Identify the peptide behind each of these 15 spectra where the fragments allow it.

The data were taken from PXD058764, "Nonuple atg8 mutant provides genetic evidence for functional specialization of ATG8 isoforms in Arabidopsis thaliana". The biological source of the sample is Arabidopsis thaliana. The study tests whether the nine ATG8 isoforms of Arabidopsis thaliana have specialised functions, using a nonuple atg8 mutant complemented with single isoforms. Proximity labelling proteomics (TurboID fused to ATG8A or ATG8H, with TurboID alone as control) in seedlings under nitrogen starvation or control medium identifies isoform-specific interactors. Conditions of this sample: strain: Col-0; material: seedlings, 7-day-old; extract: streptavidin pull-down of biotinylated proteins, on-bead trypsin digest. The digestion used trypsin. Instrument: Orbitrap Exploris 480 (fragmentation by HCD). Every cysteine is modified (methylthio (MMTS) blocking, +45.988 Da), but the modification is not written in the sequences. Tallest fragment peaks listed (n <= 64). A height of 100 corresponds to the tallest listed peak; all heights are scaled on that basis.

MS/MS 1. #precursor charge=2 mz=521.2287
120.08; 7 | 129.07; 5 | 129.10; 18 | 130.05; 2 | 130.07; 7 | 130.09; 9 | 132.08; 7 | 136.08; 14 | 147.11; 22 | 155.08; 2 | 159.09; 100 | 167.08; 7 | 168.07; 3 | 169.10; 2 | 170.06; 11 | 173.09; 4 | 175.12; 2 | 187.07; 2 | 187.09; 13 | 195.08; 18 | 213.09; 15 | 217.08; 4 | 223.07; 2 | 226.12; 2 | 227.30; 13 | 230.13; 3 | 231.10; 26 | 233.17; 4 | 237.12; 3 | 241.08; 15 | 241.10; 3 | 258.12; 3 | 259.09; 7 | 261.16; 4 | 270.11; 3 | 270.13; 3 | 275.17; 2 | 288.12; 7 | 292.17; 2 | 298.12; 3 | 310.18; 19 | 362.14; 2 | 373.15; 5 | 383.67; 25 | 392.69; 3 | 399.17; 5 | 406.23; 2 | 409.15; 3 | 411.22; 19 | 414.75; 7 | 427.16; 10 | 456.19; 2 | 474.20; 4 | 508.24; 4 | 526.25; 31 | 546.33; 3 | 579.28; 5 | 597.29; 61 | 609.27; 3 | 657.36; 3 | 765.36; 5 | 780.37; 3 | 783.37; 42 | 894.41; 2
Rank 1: EEWADTYK, probability 99%
Molecular formula: C47H64N10O17
Identified fragments: y1 at 147.11 | y2 at 310.18 | y3 at 411.22 | y4 at 526.25 | y5 at 597.29 | y6 at 783.37 | b2 at 259.09 | y1-H2O at 129.10 | y1-NH3 at 130.09 | y2-H2O at 292.17 | y4-H2O at 508.24 | y5-H2O at 579.28 | y6-H2O at 765.36 | y6-NH3(2+) at 383.67 | y7-H2O at 894.41 | b2-H2O at 241.08 | b3-H2O at 427.16 | a2 at 231.10 | int. AD at 187.07 | int. DT at 217.08 | int. WA-CO at 230.13 | int. WA at 258.12 | int. ADT-H2O at 270.11 | int. ADT at 288.12 | int. WAD at 373.15 | int. WADT at 474.20 | imm Y at 136.08 | imm W at 159.09

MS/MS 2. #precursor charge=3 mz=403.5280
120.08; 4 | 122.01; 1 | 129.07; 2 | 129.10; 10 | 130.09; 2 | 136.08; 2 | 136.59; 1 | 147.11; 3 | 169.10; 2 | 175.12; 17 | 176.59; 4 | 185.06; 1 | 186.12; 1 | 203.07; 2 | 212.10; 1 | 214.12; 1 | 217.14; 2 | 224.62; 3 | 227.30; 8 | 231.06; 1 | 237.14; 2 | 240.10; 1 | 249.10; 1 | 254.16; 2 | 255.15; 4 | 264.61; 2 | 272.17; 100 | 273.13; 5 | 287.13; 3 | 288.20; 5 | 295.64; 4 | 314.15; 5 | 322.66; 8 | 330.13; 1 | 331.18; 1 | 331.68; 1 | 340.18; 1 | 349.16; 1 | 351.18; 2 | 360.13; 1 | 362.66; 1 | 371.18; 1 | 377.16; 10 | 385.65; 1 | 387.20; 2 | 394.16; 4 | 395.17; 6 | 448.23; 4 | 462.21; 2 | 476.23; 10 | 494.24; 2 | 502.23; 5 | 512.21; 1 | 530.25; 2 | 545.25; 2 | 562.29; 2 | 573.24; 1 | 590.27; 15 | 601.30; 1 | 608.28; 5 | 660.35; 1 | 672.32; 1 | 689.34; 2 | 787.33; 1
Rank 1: EQHVNVDDPR, probability 99%
Molecular formula: C49H77N17O19
Identified fragments: y1 at 175.12 | y2 at 272.17 | y2(2+) at 136.59 | y3 at 387.20 | y4 at 502.23 | y5 at 601.30 | b3 at 395.17 | b4 at 494.24 | b5 at 608.28 | y2-H2O at 254.16 | y2-NH3 at 255.15 | b2-H2O at 240.10 | b3-H2O at 377.16 | b5-H2O at 590.27 | b5-H2O(2+) at 295.64 | b6-H2O at 689.34 | int. VN-CO at 186.12 | int. DD-CO at 203.07 | int. VN at 214.12 | int. DD at 231.06 | int. HV at 237.14 | int. VDD at 330.13 | int. HVN at 351.18

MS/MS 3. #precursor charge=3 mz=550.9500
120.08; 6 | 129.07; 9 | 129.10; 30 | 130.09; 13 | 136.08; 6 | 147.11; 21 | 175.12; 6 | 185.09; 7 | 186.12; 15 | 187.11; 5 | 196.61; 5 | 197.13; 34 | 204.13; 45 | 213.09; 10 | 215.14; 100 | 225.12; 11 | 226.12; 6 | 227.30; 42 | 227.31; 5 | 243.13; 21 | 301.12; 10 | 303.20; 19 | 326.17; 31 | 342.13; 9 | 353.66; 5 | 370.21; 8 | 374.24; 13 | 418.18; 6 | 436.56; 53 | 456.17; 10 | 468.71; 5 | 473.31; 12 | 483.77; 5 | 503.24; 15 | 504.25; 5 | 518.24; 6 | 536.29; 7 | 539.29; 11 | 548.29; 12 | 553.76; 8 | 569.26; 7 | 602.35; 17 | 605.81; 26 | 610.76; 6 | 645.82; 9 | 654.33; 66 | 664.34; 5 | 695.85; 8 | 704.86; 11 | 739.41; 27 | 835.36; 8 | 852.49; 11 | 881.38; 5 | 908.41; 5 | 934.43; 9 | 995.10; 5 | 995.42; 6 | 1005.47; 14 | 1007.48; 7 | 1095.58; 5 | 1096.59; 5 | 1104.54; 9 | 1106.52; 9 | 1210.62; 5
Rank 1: EITPDENIHEVAVGK, probability 99%
Molecular formula: C71H115N19O26
Identified fragments: y1 at 147.11 | y2 at 204.13 | y3 at 303.20 | y4 at 374.24 | y5 at 473.31 | y6 at 602.35 | y7 at 739.41 | y7(2+) at 370.21 | y8 at 852.49 | y9(2+) at 483.77 | y10 at 1095.58 | y10(2+) at 548.29 | y11 at 1210.62 | y11(2+) at 605.81 | y12(2+) at 654.33 | y12(3+) at 436.56 | y13(2+) at 704.86 | b2 at 243.13 | y1-H2O at 129.10 | y1-NH3 at 130.09 | y2-H2O at 186.12 | y2-NH3 at 187.11 | y10-H2O(2+) at 539.29 | y12-NH3(2+) at 645.82 | y13-H2O(2+) at 695.85 | b2-H2O at 225.12 | b3-H2O at 326.17 | a2 at 215.14 | int. PD-CO at 185.09 | int. PD at 213.09 | int. PDE at 342.13 | int. PDEN at 456.17 | int. PDENI at 569.26 | y10 isotope at 1096.59

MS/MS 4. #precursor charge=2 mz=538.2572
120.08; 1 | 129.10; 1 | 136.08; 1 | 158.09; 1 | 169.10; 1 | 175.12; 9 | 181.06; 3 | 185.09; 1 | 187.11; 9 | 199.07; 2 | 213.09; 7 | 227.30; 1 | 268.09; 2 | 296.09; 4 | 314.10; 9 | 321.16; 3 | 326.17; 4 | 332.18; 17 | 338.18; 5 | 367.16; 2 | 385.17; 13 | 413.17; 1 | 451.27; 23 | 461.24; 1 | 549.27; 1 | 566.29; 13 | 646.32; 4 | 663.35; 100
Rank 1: (-17.03)-QSDVPDIYR, probability 99%
Molecular formula: C47H70N12O17
Identified fragments: y1 at 175.12 | y2 at 338.18 | y3 at 451.27 | y4 at 566.29 | y5 at 663.35 | y5(2+) at 332.18 | b2 at 199.07 | b3 at 314.10 | b4 at 413.17 | y1-NH3 at 158.09 | y2-NH3 at 321.16 | y4-NH3 at 549.27 | y5-NH3 at 646.32 | b2-H2O at 181.06 | b3-H2O at 296.09 | a4 at 385.17 | int. PD-CO at 185.09 | int. PD at 213.09 | int. PDI at 326.17 | imm Y at 136.08

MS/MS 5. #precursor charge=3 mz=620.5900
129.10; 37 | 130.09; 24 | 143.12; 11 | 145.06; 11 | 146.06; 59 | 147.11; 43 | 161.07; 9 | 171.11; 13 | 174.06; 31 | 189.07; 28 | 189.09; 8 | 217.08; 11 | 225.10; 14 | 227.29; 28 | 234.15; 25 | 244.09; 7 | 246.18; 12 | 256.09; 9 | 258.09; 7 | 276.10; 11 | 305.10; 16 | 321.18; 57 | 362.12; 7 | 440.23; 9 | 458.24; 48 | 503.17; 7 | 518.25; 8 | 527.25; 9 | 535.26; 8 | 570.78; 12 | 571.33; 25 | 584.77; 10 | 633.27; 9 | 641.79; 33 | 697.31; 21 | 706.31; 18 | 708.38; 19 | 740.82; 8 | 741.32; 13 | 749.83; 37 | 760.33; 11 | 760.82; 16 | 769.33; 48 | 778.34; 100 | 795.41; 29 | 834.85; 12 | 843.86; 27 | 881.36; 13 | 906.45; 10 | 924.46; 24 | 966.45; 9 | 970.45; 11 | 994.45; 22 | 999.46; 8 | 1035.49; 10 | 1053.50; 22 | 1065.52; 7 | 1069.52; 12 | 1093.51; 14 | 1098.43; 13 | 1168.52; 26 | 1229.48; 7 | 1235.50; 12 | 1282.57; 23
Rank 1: (+42.01)-MMGSENDEESHLHSSK, probability 99%
Molecular formula: C73H114N22O31S2
Identified fragments: y1 at 147.11 | y2 at 234.15 | y3 at 321.18 | y4 at 458.24 | y5 at 571.33 | y6 at 708.38 | y7 at 795.41 | y8 at 924.46 | y9 at 1053.50 | y9(2+) at 527.25 | y10 at 1168.52 | y10(2+) at 584.77 | y11 at 1282.57 | y11(2+) at 641.79 | y12(2+) at 706.31 | y13(2+) at 749.83 | y14(2+) at 778.34 | y15(2+) at 843.86 | b1 at 174.06 | b2 at 305.10 | b3 at 362.12 | y1-H2O at 129.10 | y1-NH3 at 130.09 | y4-H2O at 440.23 | y8-H2O at 906.45 | y9-H2O at 1035.49 | y9-H2O(2+) at 518.25 | y11-NH3(2+) at 633.27 | y12-H2O(2+) at 697.31 | y13-H2O(2+) at 740.82 | y13-NH3(2+) at 741.32 | y14-H2O(2+) at 769.33 | y15-H2O(2+) at 834.85 | a1 at 146.06 | int. GS at 145.06 | int. MG-CO at 161.07 | int. MG at 189.07 | int. SE-CO at 189.09 | int. SE at 217.08 | int. SH at 225.10 | int. EN at 244.09 | int. MGS-H2O at 258.09 | int. MGS at 276.10

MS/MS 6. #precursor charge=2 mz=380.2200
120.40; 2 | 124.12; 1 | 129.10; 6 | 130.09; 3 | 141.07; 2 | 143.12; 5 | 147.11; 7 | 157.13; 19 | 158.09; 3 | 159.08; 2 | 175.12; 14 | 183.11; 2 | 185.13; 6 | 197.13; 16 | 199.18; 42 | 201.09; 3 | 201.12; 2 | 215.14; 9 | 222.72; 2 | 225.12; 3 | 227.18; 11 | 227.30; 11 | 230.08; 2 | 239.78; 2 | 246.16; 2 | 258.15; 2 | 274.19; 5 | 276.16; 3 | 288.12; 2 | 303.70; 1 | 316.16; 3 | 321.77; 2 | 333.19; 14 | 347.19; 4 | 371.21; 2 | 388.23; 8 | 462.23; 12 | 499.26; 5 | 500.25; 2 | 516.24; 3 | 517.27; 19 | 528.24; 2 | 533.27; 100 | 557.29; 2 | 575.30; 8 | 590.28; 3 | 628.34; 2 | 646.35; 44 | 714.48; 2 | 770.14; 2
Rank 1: ILAESAR, probability 98%
Molecular formula: C32H58N10O11
Identified fragments: y1 at 175.12 | y2 at 246.16 | y3 at 333.19 | y4 at 462.23 | y5 at 533.27 | y6 at 646.35 | b2 at 227.18 | y1-NH3 at 158.09 | y3-NH3 at 316.16 | y5-NH3 at 516.24 | y6-H2O at 628.34 | a2 at 199.18 | int. SA-H2O at 141.07 | int. LA-CO at 157.13 | int. SA at 159.08 | int. LA at 185.13 | int. AE at 201.09 | int. AES at 288.12

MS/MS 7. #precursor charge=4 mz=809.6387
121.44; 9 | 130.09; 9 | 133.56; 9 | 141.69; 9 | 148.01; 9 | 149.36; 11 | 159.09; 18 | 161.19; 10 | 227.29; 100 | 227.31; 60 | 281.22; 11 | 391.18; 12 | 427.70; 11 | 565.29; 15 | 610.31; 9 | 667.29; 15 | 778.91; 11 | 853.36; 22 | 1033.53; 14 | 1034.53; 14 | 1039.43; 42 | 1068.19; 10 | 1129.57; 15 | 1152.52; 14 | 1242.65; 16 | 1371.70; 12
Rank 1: KKVEDSIEEAIQWLDGNQLGEADEFEDK, probability 90%
Molecular formula: C140H215N35O53
Source protein: Heat shock 70 kDa protein 2 (HSP70-2, P22954)
Protein's organism: Arabidopsis thaliana
Identified fragments: y3 at 391.18 | y5 at 667.29 | y7 at 853.36 | y9 at 1039.43 | y10 at 1152.52 | b10 at 1129.57 | b10(2+) at 565.29 | b11 at 1242.65 | b13(2+) at 778.91 | y1-NH3 at 130.09 | b18-H2O(2+) at 1033.53 | imm W at 159.09

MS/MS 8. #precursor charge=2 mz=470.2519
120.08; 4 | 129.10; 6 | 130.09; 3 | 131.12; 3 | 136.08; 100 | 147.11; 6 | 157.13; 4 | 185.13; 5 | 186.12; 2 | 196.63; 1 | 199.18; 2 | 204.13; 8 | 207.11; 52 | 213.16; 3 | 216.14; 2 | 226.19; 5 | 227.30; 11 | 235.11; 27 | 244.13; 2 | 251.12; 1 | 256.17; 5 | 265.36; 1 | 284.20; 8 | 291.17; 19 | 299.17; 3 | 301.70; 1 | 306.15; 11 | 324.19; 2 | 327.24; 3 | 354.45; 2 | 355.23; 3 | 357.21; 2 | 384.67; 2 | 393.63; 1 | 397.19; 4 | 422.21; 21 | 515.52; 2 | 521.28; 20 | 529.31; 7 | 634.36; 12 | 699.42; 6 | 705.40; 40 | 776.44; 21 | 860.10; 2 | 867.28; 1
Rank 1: YAALVMSGK, probability 99%
Molecular formula: C42H70N10O12S
Identified fragments: y1 at 147.11 | y2 at 204.13 | y3 at 291.17 | y4 at 422.21 | y5 at 521.28 | y6 at 634.36 | y7 at 705.40 | y8 at 776.44 | b2 at 235.11 | b3 at 306.15 | y1-H2O at 129.10 | y1-NH3 at 130.09 | y2-H2O at 186.12 | a2 at 207.11 | int. AL-CO at 157.13 | int. AL at 185.13 | int. LV at 213.16 | int. AAL at 256.17 | int. ALV at 284.20 | int. AALV at 355.23 | imm Y at 136.08

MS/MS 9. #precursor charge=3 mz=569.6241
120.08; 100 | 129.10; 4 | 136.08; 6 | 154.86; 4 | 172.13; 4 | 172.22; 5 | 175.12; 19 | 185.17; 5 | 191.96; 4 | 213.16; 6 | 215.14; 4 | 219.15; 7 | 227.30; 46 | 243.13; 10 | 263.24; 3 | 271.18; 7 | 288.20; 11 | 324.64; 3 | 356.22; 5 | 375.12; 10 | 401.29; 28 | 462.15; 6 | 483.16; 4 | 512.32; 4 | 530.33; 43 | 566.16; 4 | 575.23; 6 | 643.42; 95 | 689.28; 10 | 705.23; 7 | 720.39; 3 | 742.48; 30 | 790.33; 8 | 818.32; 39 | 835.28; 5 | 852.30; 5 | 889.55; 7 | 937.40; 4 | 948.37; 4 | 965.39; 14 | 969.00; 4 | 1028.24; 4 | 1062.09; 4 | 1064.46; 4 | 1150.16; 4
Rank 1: IPCQSNEFVLELLR, probability 99%
Molecular formula: C75H123N19O22S2
Identified fragments: y1 at 175.12 | y2 at 288.20 | y3 at 401.29 | y4 at 530.33 | y5 at 643.42 | y6 at 742.48 | y7 at 889.55 | b5 at 575.23 | b6 at 689.28 | b7 at 818.32 | b8 at 965.39 | b9 at 1064.46 | y2-NH3 at 271.18 | y4-H2O at 512.32 | a8 at 937.40 | int. VL-CO at 185.17 | int. VL at 213.16 | int. LE-CO at 215.14 | int. LE at 243.13 | int. LEL at 356.22 | int. PCQ at 375.12 | int. PCQS at 462.15 | int. PCQSNE at 705.23 | imm F at 120.08

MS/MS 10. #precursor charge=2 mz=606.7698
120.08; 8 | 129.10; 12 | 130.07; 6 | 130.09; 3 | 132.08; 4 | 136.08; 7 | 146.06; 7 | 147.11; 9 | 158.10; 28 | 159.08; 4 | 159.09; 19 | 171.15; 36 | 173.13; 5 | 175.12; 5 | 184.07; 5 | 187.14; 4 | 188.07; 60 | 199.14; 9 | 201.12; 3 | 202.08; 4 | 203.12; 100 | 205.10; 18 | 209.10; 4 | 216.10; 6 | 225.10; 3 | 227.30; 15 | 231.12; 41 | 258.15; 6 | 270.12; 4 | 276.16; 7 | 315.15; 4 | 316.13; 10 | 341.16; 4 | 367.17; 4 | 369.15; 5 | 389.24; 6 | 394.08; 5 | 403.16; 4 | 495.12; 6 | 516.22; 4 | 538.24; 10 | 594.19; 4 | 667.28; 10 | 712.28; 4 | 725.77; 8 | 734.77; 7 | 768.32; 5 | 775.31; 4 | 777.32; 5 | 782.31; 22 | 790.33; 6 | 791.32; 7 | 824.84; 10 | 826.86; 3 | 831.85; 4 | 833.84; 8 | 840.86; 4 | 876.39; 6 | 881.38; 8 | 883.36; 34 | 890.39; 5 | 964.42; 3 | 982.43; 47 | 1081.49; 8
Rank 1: MVVTDECLEK, probability 99%
Molecular formula: C49H85N11O18S3
Source protein: GRR1-like protein 1 (GRH1, Q9ZR12)
Protein's organism: Arabidopsis thaliana
Identified fragments: y1 at 147.11 | y2 at 276.16 | y3 at 389.24 | y4 at 538.24 | y5 at 667.28 | y6 at 782.31 | y7 at 883.36 | y8 at 982.43 | y9 at 1081.49 | b2 at 231.12 | y1-H2O at 129.10 | y1-NH3 at 130.09 | y2-H2O at 258.15 | y8-H2O at 964.42 | a2 at 203.12 | int. VV-CO at 171.15 | int. VT-CO at 173.13 | int. VV at 199.14 | int. VT at 201.12 | int. DEC at 394.08 | int. TDEC at 495.12

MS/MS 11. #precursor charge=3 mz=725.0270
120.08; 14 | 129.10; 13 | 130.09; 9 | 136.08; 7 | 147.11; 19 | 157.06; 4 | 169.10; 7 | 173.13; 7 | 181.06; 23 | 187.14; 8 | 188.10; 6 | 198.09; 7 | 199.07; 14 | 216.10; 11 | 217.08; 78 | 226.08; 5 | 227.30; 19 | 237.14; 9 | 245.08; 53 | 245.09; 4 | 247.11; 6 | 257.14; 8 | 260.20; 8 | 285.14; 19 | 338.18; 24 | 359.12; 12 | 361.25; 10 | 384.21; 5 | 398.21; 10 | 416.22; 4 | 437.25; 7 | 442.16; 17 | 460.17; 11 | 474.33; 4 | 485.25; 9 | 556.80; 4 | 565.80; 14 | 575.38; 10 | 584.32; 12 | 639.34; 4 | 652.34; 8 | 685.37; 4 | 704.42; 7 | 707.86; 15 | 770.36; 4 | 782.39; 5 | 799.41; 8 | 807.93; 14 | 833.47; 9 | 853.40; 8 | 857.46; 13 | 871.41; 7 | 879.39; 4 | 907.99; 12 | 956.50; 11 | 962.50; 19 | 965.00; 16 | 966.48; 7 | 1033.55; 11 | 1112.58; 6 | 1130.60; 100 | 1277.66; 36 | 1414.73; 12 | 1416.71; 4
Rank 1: DENTVTVHFPAEEETLTIK, probability 99%
Molecular formula: C95H149N23O35
Identified fragments: y1 at 147.11 | y2 at 260.20 | y3 at 361.25 | y4 at 474.33 | y5 at 575.38 | y6 at 704.42 | y7 at 833.47 | y8 at 962.50 | y9 at 1033.55 | y10 at 1130.60 | y10(2+) at 565.80 | y11 at 1277.66 | y11(2+) at 639.34 | y12 at 1414.73 | y12(2+) at 707.86 | y14(2+) at 807.93 | y15(2+) at 857.46 | y16(2+) at 907.99 | y17(2+) at 965.00 | b2 at 245.08 | b3 at 359.12 | b4 at 460.17 | y1-H2O at 129.10 | y1-NH3 at 130.09 | y10-H2O at 1112.58 | y10-H2O(2+) at 556.80 | y14-NH3(2+) at 799.41 | y17-NH3(2+) at 956.50 | b4-H2O at 442.16 | b8-NH3 at 879.39 | a2 at 217.08 | int. PA at 169.10 | int. NT-CO at 188.10 | int. NT-H2O at 198.09 | int. NT at 216.10 | int. VH at 237.14 | int. HF-CO at 257.14 | int. HF at 285.14 | int. TVH at 338.18 | int. VHF at 384.21 | int. NTVT at 416.22 | int. VTVH at 437.25 | int. TVHF at 485.25 | imm F at 120.08

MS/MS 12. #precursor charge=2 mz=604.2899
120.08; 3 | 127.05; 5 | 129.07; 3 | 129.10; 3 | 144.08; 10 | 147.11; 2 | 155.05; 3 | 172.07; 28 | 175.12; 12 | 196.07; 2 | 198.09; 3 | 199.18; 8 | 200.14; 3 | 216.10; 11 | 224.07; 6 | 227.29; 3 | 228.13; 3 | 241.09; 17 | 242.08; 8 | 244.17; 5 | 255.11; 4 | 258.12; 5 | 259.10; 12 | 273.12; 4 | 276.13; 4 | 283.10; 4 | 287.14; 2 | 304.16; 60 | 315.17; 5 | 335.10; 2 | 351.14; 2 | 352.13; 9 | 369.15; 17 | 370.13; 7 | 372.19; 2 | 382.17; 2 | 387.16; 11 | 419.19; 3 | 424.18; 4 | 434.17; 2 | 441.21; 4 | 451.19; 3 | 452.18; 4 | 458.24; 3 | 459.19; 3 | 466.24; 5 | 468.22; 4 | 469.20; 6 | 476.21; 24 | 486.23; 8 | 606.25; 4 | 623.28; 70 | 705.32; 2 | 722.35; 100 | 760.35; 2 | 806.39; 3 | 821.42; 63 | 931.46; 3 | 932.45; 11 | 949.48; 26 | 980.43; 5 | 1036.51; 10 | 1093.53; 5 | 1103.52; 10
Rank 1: NGSQVVFGDER, probability 99%
Molecular formula: C50H78N16O19
Identified fragments: y1 at 175.12 | y2 at 304.16 | y3 at 419.19 | y4 at 476.21 | y5 at 623.28 | y6 at 722.35 | y7 at 821.42 | y8 at 949.48 | y9 at 1036.51 | y10 at 1093.53 | b2 at 172.07 | b3 at 259.10 | b4 at 387.16 | b5 at 486.23 | y2-NH3 at 287.14 | y4-NH3 at 459.19 | y5-NH3 at 606.25 | y6-NH3 at 705.32 | y8-H2O at 931.46 | y8-NH3 at 932.45 | y8-H2O(2+) at 466.24 | b2-NH3 at 155.05 | b3-H2O at 241.09 | b3-NH3 at 242.08 | b4-H2O at 369.15 | b4-NH3 at 370.13 | b5-H2O at 468.22 | b5-NH3 at 469.20 | a2 at 144.08 | a5 at 458.24 | int. SQ-H2O at 198.09 | int. QV-CO at 200.14 | int. SQ at 216.10 | int. QV at 228.13 | int. GSQ-H2O at 255.11 | int. GSQ at 273.12 | int. SQV at 315.17 | int. GSQV at 372.19 | imm F at 120.08

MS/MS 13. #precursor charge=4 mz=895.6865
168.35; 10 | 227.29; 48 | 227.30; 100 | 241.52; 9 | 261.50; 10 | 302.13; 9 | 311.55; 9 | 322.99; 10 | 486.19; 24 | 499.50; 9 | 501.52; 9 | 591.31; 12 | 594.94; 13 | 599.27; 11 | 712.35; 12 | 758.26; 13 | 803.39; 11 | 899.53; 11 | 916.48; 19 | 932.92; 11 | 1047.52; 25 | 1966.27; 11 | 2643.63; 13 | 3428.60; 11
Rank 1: YADKLPDIMLGQTFIEEYADHDDPVTVIDQK, probability 60%
Identified fragments: y8 at 899.53 | b5 at 591.31 | b8 at 916.48 | b9 at 1047.52

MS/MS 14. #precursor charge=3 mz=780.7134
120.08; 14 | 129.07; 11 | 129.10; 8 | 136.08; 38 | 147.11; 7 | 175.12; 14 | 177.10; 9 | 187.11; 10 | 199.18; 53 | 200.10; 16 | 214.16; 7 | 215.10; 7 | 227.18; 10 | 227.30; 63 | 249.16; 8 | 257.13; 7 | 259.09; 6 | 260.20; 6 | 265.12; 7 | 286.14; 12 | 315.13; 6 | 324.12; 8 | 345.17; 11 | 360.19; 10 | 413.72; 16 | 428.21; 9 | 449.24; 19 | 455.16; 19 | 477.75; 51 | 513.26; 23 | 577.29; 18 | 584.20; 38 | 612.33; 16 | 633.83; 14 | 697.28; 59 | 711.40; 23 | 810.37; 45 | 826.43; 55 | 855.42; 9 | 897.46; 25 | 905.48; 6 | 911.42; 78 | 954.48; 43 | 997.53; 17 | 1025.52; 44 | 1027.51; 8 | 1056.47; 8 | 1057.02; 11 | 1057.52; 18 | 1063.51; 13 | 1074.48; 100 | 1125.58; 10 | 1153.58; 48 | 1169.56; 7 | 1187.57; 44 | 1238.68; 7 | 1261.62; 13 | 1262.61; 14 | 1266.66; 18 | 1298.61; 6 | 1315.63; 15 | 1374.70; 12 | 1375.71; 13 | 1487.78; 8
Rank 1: MGRPVAVDAGAQLYTILEMCR, probability 99%
Molecular formula: C99H166N28O29S4
Identified fragments: y1 at 175.12 | y2 at 324.12 | y3 at 455.16 | y4 at 584.20 | y5 at 697.28 | y6 at 810.37 | y7 at 911.42 | y8 at 1074.48 | y9 at 1187.57 | y10 at 1315.63 | b3 at 345.17 | b6 at 612.33 | b7 at 711.40 | b8 at 826.43 | b8(2+) at 413.72 | b9 at 897.46 | b9(2+) at 449.24 | b10 at 954.48 | b10(2+) at 477.75 | b11 at 1025.52 | b11(2+) at 513.26 | b12 at 1153.58 | b12(2+) at 577.29 | b13 at 1266.66 | b13(2+) at 633.83 | y8-H2O at 1056.47 | y9-H2O at 1169.56 | y10-NH3 at 1298.61 | a11 at 997.53 | a12 at 1125.58 | a13 at 1238.68 | int. AG at 129.07 | int. VD-CO at 187.11 | int. IL-CO at 199.18 | int. AQ at 200.10 | int. VD at 215.10 | int. IL at 227.18 | int. GAQ at 257.13 | int. YT at 265.12 | int. AVD at 286.14 | int. DAGA at 315.13 | imm Y at 136.08

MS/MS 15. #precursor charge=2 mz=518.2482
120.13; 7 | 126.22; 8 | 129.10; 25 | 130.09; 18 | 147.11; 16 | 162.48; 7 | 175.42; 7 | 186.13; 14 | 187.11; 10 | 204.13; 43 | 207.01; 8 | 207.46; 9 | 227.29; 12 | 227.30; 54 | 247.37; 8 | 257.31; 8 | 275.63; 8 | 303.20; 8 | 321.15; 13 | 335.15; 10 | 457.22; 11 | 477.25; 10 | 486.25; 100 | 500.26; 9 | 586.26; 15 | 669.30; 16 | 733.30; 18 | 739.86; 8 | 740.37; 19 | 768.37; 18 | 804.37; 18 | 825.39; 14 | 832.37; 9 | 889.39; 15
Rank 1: GGRGEEM(+15.99)VGK, probability 99%
Molecular formula: C40H70N14O16S
Identified fragments: y1 at 147.11 | y2 at 204.13 | y3 at 303.20 | b5 at 457.22 | b6 at 586.26 | b7 at 733.30 | b8 at 832.37 | b9 at 889.39 | y1-H2O at 129.10 | y1-NH3 at 130.09 | y2-H2O at 186.13 | y2-NH3 at 187.11 | b7-CH4SO at 669.30 | b8-CH4SO at 768.37 | b9-CH4SO at 825.39 | a8 at 804.37 | prec-CH4SO(2+) at 486.25